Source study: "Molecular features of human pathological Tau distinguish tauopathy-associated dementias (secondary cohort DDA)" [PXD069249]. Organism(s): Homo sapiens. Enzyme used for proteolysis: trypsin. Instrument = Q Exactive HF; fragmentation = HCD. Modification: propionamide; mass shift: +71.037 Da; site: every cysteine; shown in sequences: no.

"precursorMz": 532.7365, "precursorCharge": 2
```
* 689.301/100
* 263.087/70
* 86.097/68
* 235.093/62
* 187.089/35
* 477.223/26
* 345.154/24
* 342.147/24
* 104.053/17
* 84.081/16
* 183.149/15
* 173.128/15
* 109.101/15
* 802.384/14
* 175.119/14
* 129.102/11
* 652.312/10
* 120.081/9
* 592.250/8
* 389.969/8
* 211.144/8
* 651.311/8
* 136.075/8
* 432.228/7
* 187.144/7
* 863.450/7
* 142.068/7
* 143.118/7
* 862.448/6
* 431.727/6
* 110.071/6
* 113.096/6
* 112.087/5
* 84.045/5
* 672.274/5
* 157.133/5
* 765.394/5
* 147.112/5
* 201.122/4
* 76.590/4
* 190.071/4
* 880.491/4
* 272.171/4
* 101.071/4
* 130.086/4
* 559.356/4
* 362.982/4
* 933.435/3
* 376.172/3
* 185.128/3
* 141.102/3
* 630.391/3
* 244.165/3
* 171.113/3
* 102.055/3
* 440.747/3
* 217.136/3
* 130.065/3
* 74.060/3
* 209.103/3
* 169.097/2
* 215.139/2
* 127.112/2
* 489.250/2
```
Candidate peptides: {"MMIPDCQR": 0.99}
Elemental formula: C42H73N13O13S3 | Theoretical neutral mass: 1063.4613 Da | Explained intensity: 60% | Cleavages seen: 6 of 7 | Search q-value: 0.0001 | Source protein: Tubulin-specific chaperone A (TBCA, O75347) | Position in protein: 62-69 | Taxon: Homo sapiens | Measured neutral mass: 1063.458 Da | Order not shown by the fragments: C6-Q7
Labelled peaks: Q-NH3 immonium at 84.05, L/I immonium at 86.10, Q immonium at 101.07, M immonium at 104.05, R-NH3 immonium at 112.09, y(1) at 175.12, internal IP-CO at 183.15, internal IP at 211.14, a(2) at 235.09, b(2) at 263.09, y(5)^2 at 345.15, b(3) at 376.17, y(3) at 477.22, y(4) at 592.25, y(5)-NH3 at 672.27, y(5) at 689.30, y(6) at 802.38, y(7) at 933.44